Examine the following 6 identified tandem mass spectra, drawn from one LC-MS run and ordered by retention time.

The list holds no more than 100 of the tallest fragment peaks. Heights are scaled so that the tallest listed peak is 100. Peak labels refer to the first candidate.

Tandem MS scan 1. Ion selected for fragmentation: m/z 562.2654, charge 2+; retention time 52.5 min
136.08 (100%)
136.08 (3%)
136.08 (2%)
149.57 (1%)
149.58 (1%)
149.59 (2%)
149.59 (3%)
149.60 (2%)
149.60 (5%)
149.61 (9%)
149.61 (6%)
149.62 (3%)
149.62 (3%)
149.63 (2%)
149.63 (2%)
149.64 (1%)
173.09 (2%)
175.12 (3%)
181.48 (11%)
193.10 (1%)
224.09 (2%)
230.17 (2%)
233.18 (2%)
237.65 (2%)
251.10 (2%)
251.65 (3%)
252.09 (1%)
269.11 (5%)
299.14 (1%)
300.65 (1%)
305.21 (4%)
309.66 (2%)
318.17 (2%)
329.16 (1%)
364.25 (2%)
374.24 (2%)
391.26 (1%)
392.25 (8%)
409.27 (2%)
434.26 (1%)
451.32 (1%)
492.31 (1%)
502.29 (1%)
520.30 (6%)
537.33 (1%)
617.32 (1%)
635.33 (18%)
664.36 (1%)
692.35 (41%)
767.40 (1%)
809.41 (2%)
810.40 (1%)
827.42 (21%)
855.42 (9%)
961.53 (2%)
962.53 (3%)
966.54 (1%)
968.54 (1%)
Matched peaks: 136.08 (imm. Y) | 251.10 (y2-H2O) | 269.11 (y2) | 305.21 (cleaved tag) | 364.25 (a1) | 392.25 (b1) | 492.31 (a2) | 502.29 (b2-H2O) | 520.30 (b2) | 617.32 (b3-H2O) | 635.33 (b3) | 664.36 (a4) | 692.35 (b4) | 827.42 (a5) | 855.42 (b5)
Call: (tmtpro)-SQDGYYS
How sure: 90%
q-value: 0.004; Species: Mus musculus

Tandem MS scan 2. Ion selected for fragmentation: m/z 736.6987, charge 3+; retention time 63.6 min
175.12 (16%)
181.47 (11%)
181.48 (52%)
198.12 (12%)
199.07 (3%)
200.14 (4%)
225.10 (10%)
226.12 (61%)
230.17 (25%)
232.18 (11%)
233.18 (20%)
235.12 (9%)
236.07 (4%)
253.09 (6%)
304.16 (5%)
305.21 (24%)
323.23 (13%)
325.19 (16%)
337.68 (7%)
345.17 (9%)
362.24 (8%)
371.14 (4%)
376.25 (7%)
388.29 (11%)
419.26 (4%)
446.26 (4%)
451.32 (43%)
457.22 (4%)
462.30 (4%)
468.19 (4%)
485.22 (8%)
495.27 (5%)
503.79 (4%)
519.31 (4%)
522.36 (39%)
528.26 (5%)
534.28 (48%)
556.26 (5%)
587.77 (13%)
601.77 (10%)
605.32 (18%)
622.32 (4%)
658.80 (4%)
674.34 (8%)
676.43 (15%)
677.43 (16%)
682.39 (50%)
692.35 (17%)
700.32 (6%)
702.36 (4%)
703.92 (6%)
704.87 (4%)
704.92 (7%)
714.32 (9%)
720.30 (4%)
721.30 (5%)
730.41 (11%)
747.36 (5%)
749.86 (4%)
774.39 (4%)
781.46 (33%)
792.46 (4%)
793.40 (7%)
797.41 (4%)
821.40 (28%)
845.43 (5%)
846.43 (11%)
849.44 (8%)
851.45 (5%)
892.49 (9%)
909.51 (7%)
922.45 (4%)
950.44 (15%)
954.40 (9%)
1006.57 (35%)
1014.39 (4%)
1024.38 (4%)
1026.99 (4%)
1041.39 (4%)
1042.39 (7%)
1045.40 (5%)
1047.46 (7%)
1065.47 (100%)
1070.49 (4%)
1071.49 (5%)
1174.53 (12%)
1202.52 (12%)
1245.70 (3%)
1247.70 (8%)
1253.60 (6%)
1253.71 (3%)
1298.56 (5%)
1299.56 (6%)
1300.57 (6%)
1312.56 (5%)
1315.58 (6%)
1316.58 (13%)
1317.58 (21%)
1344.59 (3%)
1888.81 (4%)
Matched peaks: 198.12 (internal-PQ-CO) | 225.10 (internal-DH-CO) | 226.12 (internal-PQ) | 235.12 (internal-HP) | 253.09 (internal-DH) | 305.21 (cleaved tag) | 325.19 (internal-PQV) | 362.24 (b1) | 419.26 (b2) | 451.32 (y1) | 485.22 (internal-PQVC(cam)) | 495.27 (y6-NH3(2+)) | 503.79 (y6(2+)) | 522.36 (y2) | 534.28 (b3) | 556.26 (internal-PQVC(cam)A) | 601.77 (b9(2+)) | 605.32 (b4) | 674.34 (b5-H2O) | 682.39 (y3) | 692.35 (b5) | 714.32 (b11(2+)) | 781.46 (y4) | 793.40 (a6) | 821.40 (b6) | 892.49 (y5-NH3) | 909.51 (y5) | 922.45 (a7) | 950.44 (b7) | 1006.57 (y6) | 1047.46 (b8-H2O) | 1065.47 (b8) | 1174.53 (a9) | 1202.52 (b9)
Call: (tmtpro)-GGDASEEDHPQVC(cam)AK(tmtpro)
How sure: 99%
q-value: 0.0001

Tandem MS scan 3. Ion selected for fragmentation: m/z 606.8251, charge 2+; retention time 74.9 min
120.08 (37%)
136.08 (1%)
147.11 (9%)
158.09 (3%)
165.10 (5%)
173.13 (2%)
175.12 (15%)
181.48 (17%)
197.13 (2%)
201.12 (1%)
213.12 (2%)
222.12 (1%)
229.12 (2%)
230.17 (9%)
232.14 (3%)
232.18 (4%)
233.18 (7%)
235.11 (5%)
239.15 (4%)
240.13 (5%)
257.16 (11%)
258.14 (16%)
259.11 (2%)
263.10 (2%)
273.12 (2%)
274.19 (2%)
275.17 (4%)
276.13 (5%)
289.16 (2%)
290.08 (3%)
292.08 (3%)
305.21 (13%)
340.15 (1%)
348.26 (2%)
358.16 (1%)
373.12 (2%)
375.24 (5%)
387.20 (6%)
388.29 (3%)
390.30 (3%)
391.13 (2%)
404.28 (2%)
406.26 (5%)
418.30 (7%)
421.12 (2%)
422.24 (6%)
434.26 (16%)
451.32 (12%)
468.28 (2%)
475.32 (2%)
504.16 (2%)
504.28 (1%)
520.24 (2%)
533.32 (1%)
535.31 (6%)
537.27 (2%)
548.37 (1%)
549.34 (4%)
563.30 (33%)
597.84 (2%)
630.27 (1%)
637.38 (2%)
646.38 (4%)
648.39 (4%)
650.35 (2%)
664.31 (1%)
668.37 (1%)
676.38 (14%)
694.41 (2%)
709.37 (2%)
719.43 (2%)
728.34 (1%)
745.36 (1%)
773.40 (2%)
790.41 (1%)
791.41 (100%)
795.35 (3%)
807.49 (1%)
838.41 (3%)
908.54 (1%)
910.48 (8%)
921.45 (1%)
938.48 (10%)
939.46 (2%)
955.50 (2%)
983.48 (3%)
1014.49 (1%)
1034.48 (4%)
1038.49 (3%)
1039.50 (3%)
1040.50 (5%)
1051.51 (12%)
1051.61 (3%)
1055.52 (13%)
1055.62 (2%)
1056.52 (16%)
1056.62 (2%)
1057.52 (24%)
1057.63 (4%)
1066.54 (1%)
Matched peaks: 158.09 (y1-NH3) | 175.12 (y1) | 257.16 (y2-NH3) | 274.19 (y2) | 305.21 (cleaved tag) | 375.24 (y3) | 390.30 (a1) | 418.30 (b1) | 504.28 (y4) | 549.34 (b2) | 664.31 (y5) | 709.37 (b3) | 795.35 (y6) | 838.41 (b4) | 921.45 (b5-H2O) | 939.46 (b5)
Call: (tmtpro)-LMC(cam)ETVR
How sure: 90%
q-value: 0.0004

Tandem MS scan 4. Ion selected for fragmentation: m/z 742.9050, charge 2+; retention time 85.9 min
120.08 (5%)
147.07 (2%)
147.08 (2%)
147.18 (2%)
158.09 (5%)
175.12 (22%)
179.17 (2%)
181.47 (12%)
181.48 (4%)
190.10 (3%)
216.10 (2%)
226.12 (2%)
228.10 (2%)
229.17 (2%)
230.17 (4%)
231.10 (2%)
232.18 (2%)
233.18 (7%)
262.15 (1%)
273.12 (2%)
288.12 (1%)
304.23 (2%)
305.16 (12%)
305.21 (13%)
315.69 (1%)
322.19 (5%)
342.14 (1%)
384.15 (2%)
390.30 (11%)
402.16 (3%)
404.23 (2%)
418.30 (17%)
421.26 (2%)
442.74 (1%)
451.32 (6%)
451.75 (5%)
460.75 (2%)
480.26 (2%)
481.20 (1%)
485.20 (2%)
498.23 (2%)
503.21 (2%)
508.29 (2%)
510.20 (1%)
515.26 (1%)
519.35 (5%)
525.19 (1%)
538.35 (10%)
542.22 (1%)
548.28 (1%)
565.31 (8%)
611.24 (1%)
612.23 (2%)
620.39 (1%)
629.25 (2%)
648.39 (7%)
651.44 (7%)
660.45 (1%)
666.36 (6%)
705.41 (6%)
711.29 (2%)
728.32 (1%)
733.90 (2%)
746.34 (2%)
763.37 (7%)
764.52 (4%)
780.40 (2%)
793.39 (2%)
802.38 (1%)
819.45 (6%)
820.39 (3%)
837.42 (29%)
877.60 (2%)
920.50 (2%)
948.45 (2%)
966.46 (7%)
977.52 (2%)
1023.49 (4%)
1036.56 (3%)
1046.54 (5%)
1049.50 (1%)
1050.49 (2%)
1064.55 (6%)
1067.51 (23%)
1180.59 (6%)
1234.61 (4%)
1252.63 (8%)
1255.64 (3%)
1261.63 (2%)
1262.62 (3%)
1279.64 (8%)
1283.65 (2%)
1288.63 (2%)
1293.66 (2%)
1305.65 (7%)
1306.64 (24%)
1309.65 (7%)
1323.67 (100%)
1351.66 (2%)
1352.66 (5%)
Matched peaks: 120.08 (imm. F) | 158.09 (y1-NH3) | 175.12 (y1) | 273.12 (internal-GNT) | 288.12 (internal-TEG) | 305.16 (y2-NH3) | 305.21 (cleaved tag) | 322.19 (y2) | 390.30 (a1) | 402.16 (internal-TEGN) | 404.23 (y3-NH3) | 418.30 (b1) | 421.26 (y3) | 508.29 (y4) | 519.35 (b2) | 548.28 (y5-NH3) | 565.31 (y5) | 620.39 (a3) | 648.39 (b3) | 666.36 (y6) | 705.41 (b4) | 733.90 (precursor-H2O(2+)) | 763.37 (y7-NH3) | 780.40 (y7) | 819.45 (b5) | 820.39 (y8-NH3) | 837.42 (y8) | 920.50 (b6) | 948.45 (y9-H2O) | 966.46 (y9) | 977.52 (b7) | 1036.56 (a8) | 1046.54 (b8-H2O) | 1049.50 (y10-H2O) | 1050.49 (y10-NH3) | 1064.55 (b8) | 1067.51 (y10) | 1293.66 (b10-NH3)
Call: (tmtpro)-ITEGNTGSVFR
How sure: 99%
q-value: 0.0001; Species: Mus musculus

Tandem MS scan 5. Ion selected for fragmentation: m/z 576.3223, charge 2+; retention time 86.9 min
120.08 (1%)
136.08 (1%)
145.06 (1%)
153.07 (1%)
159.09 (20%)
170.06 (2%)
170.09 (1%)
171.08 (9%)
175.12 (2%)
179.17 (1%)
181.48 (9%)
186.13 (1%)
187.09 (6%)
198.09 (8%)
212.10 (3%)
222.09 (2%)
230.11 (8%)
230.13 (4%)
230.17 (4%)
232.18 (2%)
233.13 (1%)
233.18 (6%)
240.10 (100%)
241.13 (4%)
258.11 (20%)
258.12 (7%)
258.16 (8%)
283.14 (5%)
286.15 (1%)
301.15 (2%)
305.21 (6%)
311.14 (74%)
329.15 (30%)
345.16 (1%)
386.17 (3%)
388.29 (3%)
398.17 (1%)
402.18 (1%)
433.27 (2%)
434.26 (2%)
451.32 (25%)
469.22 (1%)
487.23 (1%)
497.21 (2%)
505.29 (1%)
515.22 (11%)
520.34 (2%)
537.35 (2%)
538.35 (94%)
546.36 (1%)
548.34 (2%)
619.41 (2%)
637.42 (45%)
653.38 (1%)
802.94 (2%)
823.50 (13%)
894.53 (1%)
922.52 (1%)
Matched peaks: 145.06 (internal-GS) | 153.07 (b2-H2O) | 159.09 (imm. W) | 171.08 (b2) | 230.11 (a3) | 230.13 (internal-AW-CO) | 240.10 (b3-H2O) | 258.11 (b3) | 258.12 (internal-AW) | 258.16 (internal-WV-CO) | 286.15 (internal-WV) | 301.15 (a4) | 305.21 (cleaved tag) | 311.14 (b4-H2O) | 329.15 (b4) | 345.16 (internal-SAW) | 402.18 (internal-GSAW) | 451.32 (y1) | 487.23 (a5) | 497.21 (b5-H2O) | 515.22 (b5) | 520.34 (y2-H2O) | 538.35 (y2) | 619.41 (y3-H2O) | 637.42 (y3) | 823.50 (y4) | 894.53 (y5)
Call: (ac)-AGSAWVSK(tmtpro)
How sure: 99%
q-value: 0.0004; Species: Mus musculus

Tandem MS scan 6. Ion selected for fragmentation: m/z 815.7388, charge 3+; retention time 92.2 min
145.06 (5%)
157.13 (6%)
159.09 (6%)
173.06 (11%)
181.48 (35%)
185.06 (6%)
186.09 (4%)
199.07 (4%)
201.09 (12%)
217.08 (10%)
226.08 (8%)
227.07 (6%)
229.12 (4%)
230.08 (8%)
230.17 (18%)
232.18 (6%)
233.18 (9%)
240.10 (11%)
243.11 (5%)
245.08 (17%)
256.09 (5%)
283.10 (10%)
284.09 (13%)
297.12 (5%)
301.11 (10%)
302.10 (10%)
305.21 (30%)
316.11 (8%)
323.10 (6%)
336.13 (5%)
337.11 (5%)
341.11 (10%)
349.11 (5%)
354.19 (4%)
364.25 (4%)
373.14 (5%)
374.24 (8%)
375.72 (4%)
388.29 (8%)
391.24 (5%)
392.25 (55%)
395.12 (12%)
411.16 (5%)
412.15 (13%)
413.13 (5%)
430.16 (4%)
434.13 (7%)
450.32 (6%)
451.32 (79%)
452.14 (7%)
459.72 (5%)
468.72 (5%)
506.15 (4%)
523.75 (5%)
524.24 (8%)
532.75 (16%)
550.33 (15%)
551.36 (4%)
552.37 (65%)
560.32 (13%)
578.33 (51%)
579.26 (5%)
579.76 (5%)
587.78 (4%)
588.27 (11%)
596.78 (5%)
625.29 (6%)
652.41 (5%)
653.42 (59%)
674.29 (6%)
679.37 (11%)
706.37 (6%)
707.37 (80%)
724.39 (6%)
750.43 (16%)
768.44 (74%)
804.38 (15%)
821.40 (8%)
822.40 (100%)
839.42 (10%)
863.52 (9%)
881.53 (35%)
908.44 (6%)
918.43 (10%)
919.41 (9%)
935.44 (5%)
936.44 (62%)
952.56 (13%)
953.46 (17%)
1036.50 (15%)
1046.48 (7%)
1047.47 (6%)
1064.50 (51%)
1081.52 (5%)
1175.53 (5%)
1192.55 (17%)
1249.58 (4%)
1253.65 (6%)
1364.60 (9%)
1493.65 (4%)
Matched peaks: 145.06 (internal-GD-CO) | 159.09 (imm. W) | 173.06 (internal-GD) | 186.09 (internal-QG) | 199.07 (internal-DT-H2O) | 201.09 (internal-EA) | 217.08 (internal-DT) | 227.07 (internal-ED-H2O) | 229.12 (internal-LD) | 230.08 (internal-DN) | 243.11 (internal-NQ) | 245.08 (internal-ED) | 284.09 (internal-GDE-H2O) | 301.11 (internal-QGD) | 302.10 (internal-GDE) | 305.21 (cleaved tag) | 316.11 (internal-DEA) | 364.25 (a1) | 373.14 (internal-GDEA) | 375.72 (y4-H2O(2+)) | 392.25 (b1) | 430.16 (internal-QGDE) | 451.32 (y1) | 550.33 (a2) | 552.37 (y2) | 560.32 (b2-H2O) | 578.33 (b2) | 653.42 (y3) | 679.37 (a3) | 707.37 (b3) | 750.43 (y4-H2O) | 768.44 (y4) | 804.38 (b4-H2O) | 822.40 (b4) | 863.52 (y5-H2O) | 881.53 (y5) | 908.44 (a5) | 918.43 (b5-H2O) | 919.41 (b5-NH3) | 936.44 (b5) | 952.56 (y6) | 1036.50 (a6) | 1046.48 (b6-H2O) | 1047.47 (b6-NH3) | 1064.50 (b6) | 1175.53 (b7-NH3) | 1192.55 (b7) | 1249.58 (b8) | 1253.65 (y9) | 1364.60 (b9) | 1493.65 (b10)
Call: (tmtpro)-SWEDNQQGDEALDTTK(tmtpro)
How sure: 99%
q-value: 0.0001

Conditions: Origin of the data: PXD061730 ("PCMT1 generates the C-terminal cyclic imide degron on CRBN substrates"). The study's record names Homo sapiens and Mus musculus. Sample details: run type: fraction series; material: hippocampus; tmt channels: wild type and Crbn knockout mice (4 each); fraction: 7. The digesting enzyme was trypsin. Tandem mass spectra were obtained on Orbitrap Eclipse by means of HCD fragmentation.